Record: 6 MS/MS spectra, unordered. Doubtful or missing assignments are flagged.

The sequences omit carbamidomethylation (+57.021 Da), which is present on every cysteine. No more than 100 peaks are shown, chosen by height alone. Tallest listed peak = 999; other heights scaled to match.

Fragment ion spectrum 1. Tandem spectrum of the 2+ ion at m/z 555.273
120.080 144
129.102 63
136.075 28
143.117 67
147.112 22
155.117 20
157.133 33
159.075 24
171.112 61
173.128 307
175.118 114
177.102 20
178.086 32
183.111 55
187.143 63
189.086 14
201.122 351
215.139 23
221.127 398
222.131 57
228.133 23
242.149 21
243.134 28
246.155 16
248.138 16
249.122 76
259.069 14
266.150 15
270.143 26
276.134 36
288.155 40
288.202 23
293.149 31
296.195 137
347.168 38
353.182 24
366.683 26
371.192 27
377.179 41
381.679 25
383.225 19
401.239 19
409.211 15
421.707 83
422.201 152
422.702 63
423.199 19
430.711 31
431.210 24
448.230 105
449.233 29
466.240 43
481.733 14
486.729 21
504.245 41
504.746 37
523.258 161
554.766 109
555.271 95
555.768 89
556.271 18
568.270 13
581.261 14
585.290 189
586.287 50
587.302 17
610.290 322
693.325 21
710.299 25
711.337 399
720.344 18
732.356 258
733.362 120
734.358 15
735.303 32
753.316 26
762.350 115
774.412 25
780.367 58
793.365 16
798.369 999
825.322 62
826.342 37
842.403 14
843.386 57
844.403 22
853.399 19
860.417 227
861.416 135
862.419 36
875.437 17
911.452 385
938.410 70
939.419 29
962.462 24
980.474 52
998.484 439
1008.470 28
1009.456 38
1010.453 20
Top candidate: TFQFHCLR at M+1
Assignment confidence: 99%
Marked peaks:
- 120.08: immonium F
- 175.12: y1
- 221.13: a2
- 222.13: a2 13C
- 249.12: b2
- 288.20: y2
- 293.15: y4²⁺
- 366.68: y5²⁺
- 377.18: b3
- 422.20: y6-NH3²⁺
- 422.70: y6-NH3²⁺ 13C
- 423.20: FQF internal
- 430.71: y6²⁺
- 431.21: y6²⁺ 13C
- 448.23: y3
- 449.23: y3 13C
- 504.25: y7²⁺
- 504.75: y7²⁺ 13C
- 554.77: precursor²⁺
- 555.27: precursor²⁺ 13C
- 555.77: precursor²⁺ 13C2
- 556.27: precursor²⁺ 13C3
- 568.27: y4-NH3
- 585.29: y4
- 732.36: y5
- 733.36: y5 13C
- 843.39: y6-NH3
- 860.42: y6
- 861.42: y6 13C
- 862.42: y6 13C2

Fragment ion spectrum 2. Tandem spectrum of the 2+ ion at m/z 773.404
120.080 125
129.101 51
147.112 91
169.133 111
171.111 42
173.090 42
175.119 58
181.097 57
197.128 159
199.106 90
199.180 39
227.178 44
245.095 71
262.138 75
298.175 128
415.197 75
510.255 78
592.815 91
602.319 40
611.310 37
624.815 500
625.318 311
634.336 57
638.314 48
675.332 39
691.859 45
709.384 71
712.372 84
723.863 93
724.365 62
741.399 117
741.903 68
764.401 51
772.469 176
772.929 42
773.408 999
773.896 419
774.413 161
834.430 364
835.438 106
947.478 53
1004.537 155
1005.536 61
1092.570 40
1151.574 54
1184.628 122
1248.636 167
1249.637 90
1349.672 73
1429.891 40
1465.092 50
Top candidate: VPTPM[+15.9949]GLPVQFTS[+27.9949]K
Assignment confidence: 85%
Marked peaks:
- 120.08: immonium F
- 129.10: y1-H2O
- 147.11: y1
- 169.13: a2
- 171.11: GL internal
- 181.10: PT-H2O internal
- 197.13: b2
- 199.11: PT internal
- 245.10: PM[+15.9949] internal
- 262.14: y2
- 298.18: b3
- 415.20: PM[+15.9949]GL internal
- 510.26: y4
- 592.82: y11-CH4SO²⁺
- 624.82: y11²⁺
- 625.32: y11²⁺ 13C
- 638.31: y5
- 675.33: y12²⁺
- 712.37: b7
- 723.86: y13²⁺
- 724.37: y13²⁺ 13C
- 741.40: precursor-CH4SO²⁺
- 741.90: precursor-CH4SO²⁺ 13C
- 764.40: precursor-H2O²⁺
- 834.43: y7
- 835.44: y7 13C
- 1004.54: y9
- 1005.54: y9 13C
- 1151.57: y10
- 1184.63: y11-CH4SO
- 1248.64: y11
- 1249.64: y11 13C
- 1349.67: y12

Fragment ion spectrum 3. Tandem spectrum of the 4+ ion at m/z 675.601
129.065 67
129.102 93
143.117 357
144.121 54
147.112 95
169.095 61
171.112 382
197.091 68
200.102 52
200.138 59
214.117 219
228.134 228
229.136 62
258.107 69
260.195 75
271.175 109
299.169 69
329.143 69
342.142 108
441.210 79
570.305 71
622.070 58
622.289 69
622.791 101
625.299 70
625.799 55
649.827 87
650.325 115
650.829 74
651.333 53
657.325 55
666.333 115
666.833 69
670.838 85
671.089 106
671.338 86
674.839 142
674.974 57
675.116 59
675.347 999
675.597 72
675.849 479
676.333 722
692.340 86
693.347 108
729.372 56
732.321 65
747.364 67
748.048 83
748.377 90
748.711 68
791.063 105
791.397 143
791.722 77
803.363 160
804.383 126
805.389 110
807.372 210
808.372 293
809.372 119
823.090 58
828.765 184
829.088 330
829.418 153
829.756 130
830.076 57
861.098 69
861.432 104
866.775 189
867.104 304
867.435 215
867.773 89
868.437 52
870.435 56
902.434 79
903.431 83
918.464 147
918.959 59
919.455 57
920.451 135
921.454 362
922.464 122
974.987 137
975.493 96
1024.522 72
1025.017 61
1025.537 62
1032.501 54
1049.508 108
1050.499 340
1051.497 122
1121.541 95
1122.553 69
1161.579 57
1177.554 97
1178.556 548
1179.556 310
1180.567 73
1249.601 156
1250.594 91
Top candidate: VNLEGHVLTIEGHHEVKTEHGFSK at M+2
Assignment confidence: 99%
Marked peaks:
- 129.10: y1-H2O
- 147.11: y1
- 197.09: b2-NH3
- 214.12: b2
- 649.83: y11²⁺
- 650.33: b6
- 651.33: b6 13C
- 670.84: precursor-NH3⁴⁺
- 671.09: precursor-NH3⁴⁺ 13C
- 671.34: precursor-NH3⁴⁺ 13C2
- 748.05: y20³⁺
- 748.38: y20³⁺ 13C
- 748.71: y20³⁺ 13C2
- 791.06: y21³⁺
- 791.40: y21³⁺ 13C
- 828.77: y22³⁺
- 866.78: y23³⁺
- 867.10: y23³⁺ 13C
- 867.44: y23³⁺ 13C2
- 867.77: y23³⁺ 13C3
- 918.46: y16²⁺
- 918.96: y16²⁺ 13C
- 919.46: y16²⁺ 13C2
- 974.99: y17²⁺
- 975.49: y17²⁺ 13C
- 1024.52: y18²⁺
- 1025.02: y18²⁺ 13C
- 1161.58: y10
- 1177.55: y21-NH3²⁺

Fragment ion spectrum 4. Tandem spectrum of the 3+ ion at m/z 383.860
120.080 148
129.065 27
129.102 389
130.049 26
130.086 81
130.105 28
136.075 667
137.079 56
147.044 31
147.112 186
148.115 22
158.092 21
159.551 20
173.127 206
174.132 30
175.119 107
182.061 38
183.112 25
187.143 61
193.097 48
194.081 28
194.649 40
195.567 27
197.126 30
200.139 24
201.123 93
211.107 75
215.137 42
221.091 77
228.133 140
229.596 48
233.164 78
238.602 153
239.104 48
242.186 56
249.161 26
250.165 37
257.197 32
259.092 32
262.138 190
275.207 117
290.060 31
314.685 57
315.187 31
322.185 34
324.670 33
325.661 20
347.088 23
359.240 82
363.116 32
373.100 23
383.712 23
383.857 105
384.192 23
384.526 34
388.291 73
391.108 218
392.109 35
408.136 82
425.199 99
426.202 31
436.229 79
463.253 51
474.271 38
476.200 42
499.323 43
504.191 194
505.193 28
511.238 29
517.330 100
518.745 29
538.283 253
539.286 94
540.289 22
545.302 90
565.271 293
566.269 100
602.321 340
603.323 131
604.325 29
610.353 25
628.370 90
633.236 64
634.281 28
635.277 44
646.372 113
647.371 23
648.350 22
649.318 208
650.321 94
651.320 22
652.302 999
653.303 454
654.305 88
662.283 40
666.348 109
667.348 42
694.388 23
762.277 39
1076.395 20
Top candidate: M[+15.9949]CTIE[-18.0106]ELKK
Assignment confidence: 55%
Competing matches: M[+15.9949]CT[-18.0106]IEELKK (20%); M[+15.9949]CTIEE[-18.0106]LKK (15%)
The fragments leave the site open.
Marked peaks, assuming the first:
- 129.10: y1-H2O
- 130.09: y1-NH3
- 130.11: y1-H2O 13C
- 147.11: y1
- 148.12: y1 13C
- 194.65: y3²⁺
- 250.17: y4-H2O²⁺
- 257.20: y2-H2O
- 275.21: y2
- 290.06: b2-H2O
- 314.69: y5²⁺
- 315.19: y5²⁺ 13C
- 383.86: precursor³⁺
- 384.19: precursor³⁺ 13C
- 388.29: y3
- 391.11: b3-H2O
- 392.11: b3-H2O 13C
- 499.32: y4-H2O
- 504.19: b4-H2O
- 505.19: b4-H2O 13C
- 517.33: y4
- 610.35: y5-H2O
- 628.37: y5
- 633.24: b5
- 762.28: b6

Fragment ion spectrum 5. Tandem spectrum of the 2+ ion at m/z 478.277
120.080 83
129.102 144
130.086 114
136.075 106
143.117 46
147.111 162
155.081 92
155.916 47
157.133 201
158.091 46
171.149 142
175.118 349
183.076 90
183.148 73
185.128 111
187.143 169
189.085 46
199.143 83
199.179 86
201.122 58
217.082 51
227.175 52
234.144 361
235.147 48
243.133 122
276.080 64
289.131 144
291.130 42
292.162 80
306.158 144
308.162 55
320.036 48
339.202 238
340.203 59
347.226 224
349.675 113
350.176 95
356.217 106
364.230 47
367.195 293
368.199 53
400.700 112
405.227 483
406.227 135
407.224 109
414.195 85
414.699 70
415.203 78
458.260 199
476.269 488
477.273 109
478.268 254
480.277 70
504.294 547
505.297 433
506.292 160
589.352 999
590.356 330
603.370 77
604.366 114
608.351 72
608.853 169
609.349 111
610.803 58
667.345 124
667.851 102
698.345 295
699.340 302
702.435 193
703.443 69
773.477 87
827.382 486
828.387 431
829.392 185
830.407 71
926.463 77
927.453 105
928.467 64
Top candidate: [-18.0106]-EAALLELSK
Assignment confidence: 75%
Marked peaks:
- 129.10: y1-H2O
- 130.09: y1-NH3
- 147.11: y1
- 155.08: a2
- 183.08: b2
- 234.14: y2
- 235.15: y2 13C
- 339.20: a4
- 340.20: a4 13C
- 347.23: y3
- 356.22: LLE internal
- 367.20: b4
- 368.20: b4 13C
- 458.26: y4-H2O
- 476.27: y4
- 477.27: y4 13C
- 480.28: b5
- 589.35: y5
- 590.36: y5 13C
- 702.44: y6
- 703.44: y6 13C
- 773.48: y7

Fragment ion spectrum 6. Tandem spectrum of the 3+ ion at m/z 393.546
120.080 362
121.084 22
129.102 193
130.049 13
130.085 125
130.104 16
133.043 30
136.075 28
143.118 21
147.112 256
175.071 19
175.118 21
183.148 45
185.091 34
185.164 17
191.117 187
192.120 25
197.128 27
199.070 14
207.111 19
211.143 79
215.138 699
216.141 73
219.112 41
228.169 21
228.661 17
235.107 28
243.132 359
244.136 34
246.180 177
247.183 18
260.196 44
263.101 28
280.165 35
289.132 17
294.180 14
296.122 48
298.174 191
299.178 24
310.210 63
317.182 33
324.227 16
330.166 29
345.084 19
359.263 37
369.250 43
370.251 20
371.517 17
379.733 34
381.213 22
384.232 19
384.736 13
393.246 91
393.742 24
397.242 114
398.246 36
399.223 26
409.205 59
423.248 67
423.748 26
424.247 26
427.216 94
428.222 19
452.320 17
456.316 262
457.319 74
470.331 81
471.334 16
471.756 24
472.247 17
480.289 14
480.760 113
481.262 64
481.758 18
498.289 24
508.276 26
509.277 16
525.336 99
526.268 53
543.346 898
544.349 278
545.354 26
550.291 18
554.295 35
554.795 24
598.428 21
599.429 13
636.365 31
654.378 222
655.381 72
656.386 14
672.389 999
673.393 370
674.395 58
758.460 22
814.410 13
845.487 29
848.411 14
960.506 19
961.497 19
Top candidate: AFDSCKPLLK
Assignment confidence: 99%
Marked peaks:
- 120.08: immonium F
- 121.08: immonium F 13C
- 129.10: y1-H2O
- 130.09: y1-NH3
- 130.10: y1-H2O 13C
- 133.04: immonium C(cam)
- 147.11: y1
- 191.12: a2
- 192.12: a2 13C
- 219.11: b2
- 260.20: y2
- 324.23: PLL internal
- 379.73: y6²⁺
- 423.25: y7²⁺
- 423.75: y7²⁺ 13C
- 424.25: y7²⁺ 13C2
- 452.32: y4-H2O
- 470.33: y4
- 471.33: y4 13C
- 471.76: y8-H2O²⁺
- 472.25: y8-NH3²⁺
- 480.76: y8²⁺
- 481.26: y8²⁺ 13C
- 554.30: y9²⁺
- 554.80: y9²⁺ 13C
- 598.43: y5
- 599.43: y5 13C
- 758.46: y6
- 845.49: y7
- 960.51: y8

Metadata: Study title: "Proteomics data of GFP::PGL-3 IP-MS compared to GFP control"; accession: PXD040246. organism=Caenorhabditis elegans. Sample details: material: embryos; treatment: heat stress (26 °C); extract: GFP-Trap immunoprecipitation. Proteins were proteolysed with trypsin. Acquired on Orbitrap Exploris 480 with HCD.